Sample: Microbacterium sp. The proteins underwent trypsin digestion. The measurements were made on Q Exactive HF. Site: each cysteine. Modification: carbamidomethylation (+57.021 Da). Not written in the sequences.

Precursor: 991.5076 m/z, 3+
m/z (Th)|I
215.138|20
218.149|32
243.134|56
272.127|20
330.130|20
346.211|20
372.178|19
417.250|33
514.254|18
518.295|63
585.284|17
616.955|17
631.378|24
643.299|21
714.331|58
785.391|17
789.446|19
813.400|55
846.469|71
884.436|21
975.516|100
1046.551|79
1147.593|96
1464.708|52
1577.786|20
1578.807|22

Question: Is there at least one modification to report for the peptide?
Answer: Negative.

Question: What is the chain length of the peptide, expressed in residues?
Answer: It has 30 residues.

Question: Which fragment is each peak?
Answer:
a(2): 215.138
y(2): 218.149
b(2): 243.134
internal-AEA: 272.127
internal-EEA: 330.130
y(3): 346.211
b(3): 372.178
y(4): 417.250
y(5): 518.295
y(6): 631.378
b(6): 643.299
b(7): 714.331
y(8): 789.446
b(8): 813.400
y(9): 846.469
b(9): 884.436
y(10): 975.516
y(11): 1046.551
y(12): 1147.593
y(15): 1464.708
y(16): 1577.786

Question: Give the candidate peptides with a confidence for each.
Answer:
1. LEEAEAAVAAQQALLDTTTAEGSALTAQAK (confidence 99%)

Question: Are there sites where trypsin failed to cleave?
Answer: No missed sites.

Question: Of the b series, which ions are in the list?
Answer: b2, b3, b6, b7, b8 and b9.

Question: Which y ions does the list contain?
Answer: y2, y3, y4, y5, y6, y8, y9, y10, y11, y12, y15 and y16.

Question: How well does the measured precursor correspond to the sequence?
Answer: The error is +0.8 ppm relative to the theoretical m/z of 991.5068.